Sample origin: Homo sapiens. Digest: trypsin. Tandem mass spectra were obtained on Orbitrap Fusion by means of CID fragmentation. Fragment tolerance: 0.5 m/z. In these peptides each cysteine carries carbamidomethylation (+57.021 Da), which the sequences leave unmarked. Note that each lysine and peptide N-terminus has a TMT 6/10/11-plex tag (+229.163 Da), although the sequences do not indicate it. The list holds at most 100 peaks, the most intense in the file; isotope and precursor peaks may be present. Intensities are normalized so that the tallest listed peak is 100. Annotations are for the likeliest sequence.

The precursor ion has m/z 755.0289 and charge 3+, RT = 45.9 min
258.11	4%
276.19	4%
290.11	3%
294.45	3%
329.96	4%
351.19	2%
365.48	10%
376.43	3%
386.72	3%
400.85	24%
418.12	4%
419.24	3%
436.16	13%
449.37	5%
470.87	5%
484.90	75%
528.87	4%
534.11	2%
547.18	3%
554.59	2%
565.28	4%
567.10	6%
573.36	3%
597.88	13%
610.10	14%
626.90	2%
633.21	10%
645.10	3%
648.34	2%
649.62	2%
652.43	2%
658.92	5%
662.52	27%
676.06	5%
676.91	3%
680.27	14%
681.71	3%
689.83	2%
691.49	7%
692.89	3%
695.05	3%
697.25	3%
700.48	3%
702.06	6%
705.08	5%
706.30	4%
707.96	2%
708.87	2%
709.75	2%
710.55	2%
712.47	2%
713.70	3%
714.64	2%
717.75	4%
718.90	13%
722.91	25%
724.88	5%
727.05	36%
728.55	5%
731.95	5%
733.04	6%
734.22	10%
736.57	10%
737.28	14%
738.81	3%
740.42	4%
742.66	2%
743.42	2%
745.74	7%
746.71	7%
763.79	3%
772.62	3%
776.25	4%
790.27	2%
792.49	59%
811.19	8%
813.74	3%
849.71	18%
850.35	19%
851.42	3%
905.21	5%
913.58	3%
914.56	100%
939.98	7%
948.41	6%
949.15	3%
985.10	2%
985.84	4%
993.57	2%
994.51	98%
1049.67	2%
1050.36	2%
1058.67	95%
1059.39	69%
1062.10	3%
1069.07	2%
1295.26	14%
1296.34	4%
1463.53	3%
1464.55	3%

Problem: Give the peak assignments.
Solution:
- y2+, 276.19
- b3++, 365.48
- b4++, 400.85
- y3-H2O+, 418.12
- y3+, 436.16
- b6++, 484.90
- y4+, 565.28
- b8++, 597.88
- b9++, 662.52
- y5+, 680.27
- b10++, 727.05
- b11++, 792.49
- y6+, 811.19
- b12++, 850.35
- b13++, 914.56
- b14++, 994.51
- b15++, 1058.67
- y10+, 1295.26
- y10+ iso1, 1296.34
- y12+, 1463.53
- y12+ iso1, 1464.55

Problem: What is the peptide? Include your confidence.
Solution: KAAAPAPEEEMDECEQ (99%)

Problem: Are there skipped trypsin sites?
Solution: Missed cleavage count: 1; located after K1.

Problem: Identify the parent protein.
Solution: Elongation factor 1-gamma (EEF1G, P26641), residues 253 to 268.

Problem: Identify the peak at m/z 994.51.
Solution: What appears at m/z 994.51 is b14++, namely the first 14 residues (KAAAPAPEEEMDEC), charge 2+.